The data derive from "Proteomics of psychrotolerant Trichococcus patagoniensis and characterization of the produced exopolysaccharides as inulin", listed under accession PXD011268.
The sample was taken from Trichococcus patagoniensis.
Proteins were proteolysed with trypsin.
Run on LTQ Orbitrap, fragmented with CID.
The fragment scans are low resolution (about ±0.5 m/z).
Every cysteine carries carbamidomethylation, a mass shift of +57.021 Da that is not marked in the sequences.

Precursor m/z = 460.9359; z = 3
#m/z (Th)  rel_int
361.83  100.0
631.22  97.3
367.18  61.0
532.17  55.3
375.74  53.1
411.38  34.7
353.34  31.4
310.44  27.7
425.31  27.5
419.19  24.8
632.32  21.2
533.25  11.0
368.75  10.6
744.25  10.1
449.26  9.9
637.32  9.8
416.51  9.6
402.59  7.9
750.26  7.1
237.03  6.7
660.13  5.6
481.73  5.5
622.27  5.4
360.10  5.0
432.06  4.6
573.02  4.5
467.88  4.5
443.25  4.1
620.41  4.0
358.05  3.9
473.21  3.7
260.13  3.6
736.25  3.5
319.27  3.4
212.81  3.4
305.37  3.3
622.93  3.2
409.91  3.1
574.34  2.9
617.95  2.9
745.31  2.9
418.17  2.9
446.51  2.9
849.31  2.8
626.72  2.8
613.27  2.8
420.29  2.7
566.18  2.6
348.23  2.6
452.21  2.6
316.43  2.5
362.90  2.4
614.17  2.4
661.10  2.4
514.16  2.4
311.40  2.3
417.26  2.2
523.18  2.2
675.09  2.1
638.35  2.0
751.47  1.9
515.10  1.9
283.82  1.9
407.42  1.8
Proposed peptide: HVKSNAIVLANSK (confidence 99%)
Elemental formula: C60H105N19O18
Calculated monoisotopic mass: 1379.7885 Da
Share of listed intensity explained: 52%
Backbone bonds with an ion: 9 of 12
Order taken from the database: K3-S4, A10-N11, S12-K13
Ion assignments:
631.22	y(6)
532.17	y(5)
375.74	b(7)++
310.44	b(6)-H2O++ or b(6)-NH3++
425.31	b(8)++
419.19	y(4)
632.32	y(6) M+1
533.25	y(5) M+1
744.25	y(7)
637.32	b(6)
416.51	b(8)-H2O++ or b(8)-NH3++
750.26	b(7)
237.03	b(2)
481.73	b(9)++
622.27	y(12)++
574.34	b(11)++
745.31	y(7) M+1
849.31	b(8)
420.29	y(4) M+1
566.18	b(5)
452.21	b(4)
514.16	y(5)-H2O
638.35	b(6) M+1